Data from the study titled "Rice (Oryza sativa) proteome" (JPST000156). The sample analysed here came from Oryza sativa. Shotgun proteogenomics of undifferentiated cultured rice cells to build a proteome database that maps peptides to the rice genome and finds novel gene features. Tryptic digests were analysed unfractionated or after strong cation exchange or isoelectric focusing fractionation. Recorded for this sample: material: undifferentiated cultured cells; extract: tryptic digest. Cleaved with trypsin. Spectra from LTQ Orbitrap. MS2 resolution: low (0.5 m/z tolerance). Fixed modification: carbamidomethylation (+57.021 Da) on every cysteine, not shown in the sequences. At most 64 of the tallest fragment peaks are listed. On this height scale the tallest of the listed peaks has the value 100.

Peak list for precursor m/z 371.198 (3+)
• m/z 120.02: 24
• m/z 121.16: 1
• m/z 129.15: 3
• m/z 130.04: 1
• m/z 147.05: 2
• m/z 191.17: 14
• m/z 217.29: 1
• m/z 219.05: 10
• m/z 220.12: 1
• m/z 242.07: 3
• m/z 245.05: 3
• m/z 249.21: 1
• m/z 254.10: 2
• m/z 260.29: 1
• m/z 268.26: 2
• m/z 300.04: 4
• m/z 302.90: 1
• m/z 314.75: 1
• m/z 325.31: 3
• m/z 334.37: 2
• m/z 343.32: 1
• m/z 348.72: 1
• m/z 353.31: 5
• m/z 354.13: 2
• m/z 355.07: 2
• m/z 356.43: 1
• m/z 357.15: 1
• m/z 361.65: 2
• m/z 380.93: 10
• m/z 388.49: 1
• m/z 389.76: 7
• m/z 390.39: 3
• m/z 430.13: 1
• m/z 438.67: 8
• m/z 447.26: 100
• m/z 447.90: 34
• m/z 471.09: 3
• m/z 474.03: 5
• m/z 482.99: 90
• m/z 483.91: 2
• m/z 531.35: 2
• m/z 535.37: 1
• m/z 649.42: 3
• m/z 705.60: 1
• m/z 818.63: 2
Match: FADENFKIK (prob. 0.99)
Modified residues: none
Theoretical neutral mass: 1110.5710 Da
Explained intensity: 73%
Bonds covered: 5 of 8
Measured neutral mass: 1110.572 Da
Order not fixed by the main ion series: F6-K9
Fragment ions: [(120.02, "immonium F"), (129.15, "y1-H2O"), (191.17, "a2"), (219.05, "b2"), (242.07, "y2-H2O"), (268.26, "y4^2"), (325.31, "y5^2"), (380.93, "y6-H2O^2"), (389.76, "y6^2"), (447.26, "y7^2"), (482.99, "y8^2"), (649.42, "y5")]